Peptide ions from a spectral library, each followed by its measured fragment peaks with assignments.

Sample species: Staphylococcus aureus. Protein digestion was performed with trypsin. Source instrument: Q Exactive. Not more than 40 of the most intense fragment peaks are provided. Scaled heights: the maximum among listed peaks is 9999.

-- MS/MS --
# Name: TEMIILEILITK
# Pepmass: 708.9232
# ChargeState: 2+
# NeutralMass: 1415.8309
#Product m/z|RelativeIntensity|Ion
231.10|9999|b2
942.62|6591|y8
829.54|5234|y7
362.14|5219|b3
356.22|3147|int. ILE
203.10|3127|a2
1186.74|3032|y10
1055.70|2990|y9
217.14|2946|int. MI-CO
716.46|2837|y6
469.30|2539|int. IILE
971.42|1942|
475.22|1920|b4
582.38|1900|
587.41|1743|y5
974.52|1697|
1085.51|1598|
826.51|1514|
1429.61|1488|
245.13|1368|int. MI
136.08|1327|
748.07|1326|
426.86|1284|
728.38|1267|
567.11|1180|
553.19|1159|
567.79|1159|
606.62|1142|
248.16|1108|y2
366.88|1067|
265.12|1064|
154.74|939|
252.60|939|
320.24|908|
266.79|870|
301.38|842|
222.47|832|
201.88|760|
187.11|751|
217.52|749|
How sure: 99%

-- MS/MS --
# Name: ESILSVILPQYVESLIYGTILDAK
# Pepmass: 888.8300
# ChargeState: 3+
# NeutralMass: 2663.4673
#Product m/z|RelativeIntensity|Ion
880.48|9999|y8
1310.80|6821|
717.41|6669|y7
993.56|6410|y9
1057.66|5297|
611.34|4226|b6-H2O
353.18|3774|
1309.80|3592|
617.29|3476|int. PQYVE
593.33|3332|
1322.72|3257|y12
724.42|3025|b7-H2O
312.16|3022|b3-H2O
389.18|2724|int. PQY
226.12|2629|int. PQ
488.25|2544|int. PQYV
330.17|2444|b3
855.52|2392|b8
446.26|2375|y4
1056.65|2279|
480.25|2236|
629.35|2204|b6
799.40|2187|
218.15|1997|y2
742.43|1960|b7
1106.64|1819|y10
512.27|1815|b5-H2O
1193.69|1797|y11
1809.96|1753|y16
559.34|1720|y5
333.18|1716|y3
660.39|1560|y6
930.49|1520|
482.30|1483|
686.31|1431|
1584.86|1413|y14
837.51|1339|b8-H2O
466.27|1318|
199.07|1317|b2-H2O
325.19|1276|
How sure: 99%

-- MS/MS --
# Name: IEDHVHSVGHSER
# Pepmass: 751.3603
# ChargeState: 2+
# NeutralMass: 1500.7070
#Product m/z|RelativeIntensity|Ion
908.43|9999|y8
1483.70|4709|
771.37|4467|y7
594.29|3510|b5
1007.50|2812|y9
1144.56|2446|y10
1259.59|1837|y11
566.29|1698|a5
467.22|1682|a4
731.35|1593|b6
585.27|1576|y5
495.22|1363|b4
899.44|979|b8-H2O
1266.12|796|
1089.32|787|
1465.68|785|
668.82|781|
422.14|710|
664.20|705|
450.23|685|
255.71|652|
452.51|640|
175.12|623|y1
518.37|622|
451.20|603|
257.93|565|
315.36|554|
189.08|526|
229.69|520|
123.27|472|
223.42|454|
How sure: 99%

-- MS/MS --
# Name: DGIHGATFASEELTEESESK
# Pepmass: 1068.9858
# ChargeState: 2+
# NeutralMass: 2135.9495
#Product m/z|RelativeIntensity|Ion
1851.82|9999|y17
551.25|9276|b6
870.41|9164|b9
1051.47|8949|y9
1160.65|8896|
450.22|7602|y4
2118.94|7553|
1586.70|7543|y14
480.22|6708|b5
1714.76|6528|y16
809.35|6269|y7
1485.65|6152|y13
423.20|6147|b4
1235.98|5497|
579.26|5463|y5
1097.01|5151|
1464.16|5048|
1180.52|4477|y10
2022.93|4404|
853.45|4357|
1175.67|4323|
1141.94|4150|
1235.84|3974|
836.52|3960|
1315.53|3935|
395.20|3928|a4
944.22|3896|
688.50|3857|
854.02|3833|
234.14|3813|y2
559.81|3650|
249.89|3603|
848.44|3601|
751.53|3525|
440.79|3264|
397.11|3166|
360.28|3059|
281.25|2805|
266.30|2776|
149.67|2568|
How sure: 99%